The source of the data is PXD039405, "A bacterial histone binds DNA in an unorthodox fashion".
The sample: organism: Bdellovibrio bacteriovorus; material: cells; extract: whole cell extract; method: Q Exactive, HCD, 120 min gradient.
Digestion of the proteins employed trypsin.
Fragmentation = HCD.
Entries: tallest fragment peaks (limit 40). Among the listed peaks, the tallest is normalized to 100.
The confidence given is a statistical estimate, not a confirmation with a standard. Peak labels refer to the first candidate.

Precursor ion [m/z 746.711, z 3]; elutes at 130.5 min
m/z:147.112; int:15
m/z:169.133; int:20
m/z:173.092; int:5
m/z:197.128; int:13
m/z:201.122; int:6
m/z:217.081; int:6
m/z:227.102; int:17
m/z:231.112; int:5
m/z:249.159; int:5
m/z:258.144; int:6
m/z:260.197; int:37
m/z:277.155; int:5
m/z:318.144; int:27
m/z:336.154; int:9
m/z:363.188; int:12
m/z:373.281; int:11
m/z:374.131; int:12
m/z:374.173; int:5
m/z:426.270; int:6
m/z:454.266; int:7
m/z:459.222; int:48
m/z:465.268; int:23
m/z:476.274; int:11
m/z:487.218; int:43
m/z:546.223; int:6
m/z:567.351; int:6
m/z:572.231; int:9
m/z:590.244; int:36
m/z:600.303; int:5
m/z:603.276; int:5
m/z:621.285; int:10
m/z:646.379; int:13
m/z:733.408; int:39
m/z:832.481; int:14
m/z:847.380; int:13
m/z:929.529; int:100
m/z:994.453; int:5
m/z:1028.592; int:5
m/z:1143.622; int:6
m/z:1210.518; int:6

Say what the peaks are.
929.529 is y9 | 733.408 is y7 | 590.244 is int. PEFTD | 318.144 is b3-H2O | 465.268 is y9++ | 169.133 is int. VP-CO | 227.102 is int. PE | 147.112 is y1 | 832.481 is y8 | 197.128 is int. VP | 646.379 is y6 | 847.380 is b8 | 363.188 is y3 | 476.274 is y4 | 621.285 is b6 | 336.154 is b3 | 454.266 is int. PVSGL | 201.122 is int. LS | 258.144 is y2-H2O | 1143.622 is y11 | 567.351 is int. PVSGLL | 1210.518 is b11 | 217.081 is int. TD | 249.159 is int. YL-CO | 1028.592 is y10 | 374.173 is int. PEF | 173.092 is b2 | 603.276 is b6-H2O | 277.155 is int. YL | 994.453 is b9

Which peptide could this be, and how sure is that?
ATYLGDPEFTDVPVSGLLSEK (very strong, 99%)